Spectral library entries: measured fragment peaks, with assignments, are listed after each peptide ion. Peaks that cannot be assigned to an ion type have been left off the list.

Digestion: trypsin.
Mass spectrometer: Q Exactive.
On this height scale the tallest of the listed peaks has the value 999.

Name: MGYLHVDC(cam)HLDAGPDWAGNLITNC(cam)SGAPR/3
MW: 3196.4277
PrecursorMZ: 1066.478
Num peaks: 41
272.172 190 y2
352.133 215 b3
400.232 92 y4
557.242 105 b9²⁺
574.287 95 a5
602.282 147 b5
647.296 150 y6
671.291 335 b11²⁺
701.349 175 b6
706.813 135 b12²⁺
735.321 155 b13²⁺
761.337 240 y7
816.379 166 b7
841.363 693 b15²⁺
862.389 999 y8
934.416 138 b16²⁺
969.925 340 b17²⁺
975.472 735 y9
998.443 177 b18²⁺
1055.461 299 b19²⁺
1055.959 425 b19²⁺ isotope
1060.822 183 precursor-NH3³⁺
1088.561 550 y10
1112.000 301 b20²⁺
1113.480 139 b9
1168.539 133 b21²⁺
1202.618 308 y11
1210.561 97 b22-NH3²⁺
1226.554 224 b10
1242.598 90 y12-NH3
1259.621 975 y12
1330.661 565 y13
1341.592 229 b11
1367.128 139 y25²⁺
1412.612 228 b12
1469.632 182 b13
1516.744 274 y14
1681.726 97 b15
1682.722 115 b15 isotope
1728.821 99 y16
1856.887 91 y18
Estimated confidence: fairly confident

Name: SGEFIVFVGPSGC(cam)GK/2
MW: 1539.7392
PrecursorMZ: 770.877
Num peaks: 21
120.082 168 immonium F
129.103 83 y1-H2O
145.061 61 b2
147.115 41 y1
233.166 72 int(FI-CO)
261.160 45 int(FI)
274.105 346 b3
277.120 60 int(EF)
364.167 67 y3
393.178 74 a4
421.174 334 b4
506.261 79 a5
534.257 209 b5
605.269 263 y6
633.329 60 b6
662.295 999 y7
761.364 503 y8
780.396 54 b7
908.433 601 y9
1007.503 668 y10
1120.578 75 b11
Estimated confidence: confident

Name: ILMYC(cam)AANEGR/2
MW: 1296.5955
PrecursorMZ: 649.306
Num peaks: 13
104.054 168 immonium M
133.044 142 immonium C(cam)
136.077 401 immonium Y
175.120 552 y1
199.181 912 a2
227.177 999 b2
232.142 119 y2
546.266 115 y5
617.300 362 y6
777.332 913 y7
937.420 126 b8
940.403 769 y8
1071.422 724 y9
Estimated confidence: confident

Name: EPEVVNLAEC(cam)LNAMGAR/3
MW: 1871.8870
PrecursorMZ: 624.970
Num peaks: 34
129.067 93 int(GA)
133.044 231 immonium C(cam)
158.093 60 y1-NH3
175.120 243 y1
201.088 80 int(AE)
209.092 96 b2-H2O
214.120 74 int(VN)
228.136 133 int(NL)
290.082 61 int(EC(cam))
303.179 274 y3
326.174 87 int(PEV)
338.137 229 b3-H2O
425.242 65 int(PEVV)
434.220 373 y4
437.205 332 b4-H2O
455.217 69 b4
505.258 399 y5
536.274 211 b5-H2O
554.286 74 b5
602.278 120 y6-NH3
619.302 999 y6
650.318 121 b6-H2O
651.308 61 b6-NH3
668.330 289 b6
732.386 442 y7
763.402 345 b7-H2O
781.415 203 b7
852.448 124 b8
875.399 92 y8-NH3
892.417 434 y8
981.497 82 b9
1004.438 92 y9-NH3
1021.460 465 y9
1092.502 118 y10
Estimated confidence: confident

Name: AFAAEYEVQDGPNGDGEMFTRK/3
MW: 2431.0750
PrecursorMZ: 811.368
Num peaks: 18
191.119 999 a2
219.114 806 b2
272.125 142 int(AAE)
290.151 457 b3
293.113 90 int(EY)
654.810 385 y12²⁺
767.843 121 y14-NH3²⁺
776.358 111 y14²⁺
825.889 289 y15²⁺
868.437 311 y7
890.408 146 y16²⁺
971.940 144 y17²⁺
1040.488 106 y9
1063.476 118 y19-NH3²⁺
1071.983 122 y19²⁺
1251.582 112 y11
1308.605 440 y12
1423.623 314 y13
Estimated confidence: confident

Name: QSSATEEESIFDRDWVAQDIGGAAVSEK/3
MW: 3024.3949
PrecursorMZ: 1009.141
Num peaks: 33
216.098 400 b2
276.155 81 y2
285.122 137 b3-H2O
356.157 159 b4-H2O
363.189 436 y3
458.190 235 b5-NH3
462.257 185 y4
533.294 190 y5
587.237 83 b6-NH3
661.354 85 y7
718.374 767 y8
831.458 457 y9
851.431 194 y16²⁺
946.487 446 y10
982.481 374 y18²⁺
1003.146 999 precursor-H2O³⁺
1057.527 164 y11-NH3
1074.552 305 y11
1082.542 546 y20²⁺
1145.582 706 y12
1147.051 313 y21²⁺
1211.589 334 y22²⁺
1244.636 140 y13
1267.592 185 y23-NH3²⁺
1276.120 279 y23²⁺
1276.617 515 y23²⁺ isotope
1323.619 93 b25-NH3²⁺
1326.638 457 y24²⁺
1405.665 354 y26²⁺
1430.729 89 y14
1449.160 83 y27²⁺
1578.666 222 b14-NH3
1764.747 153 b15-NH3
Estimated confidence: confident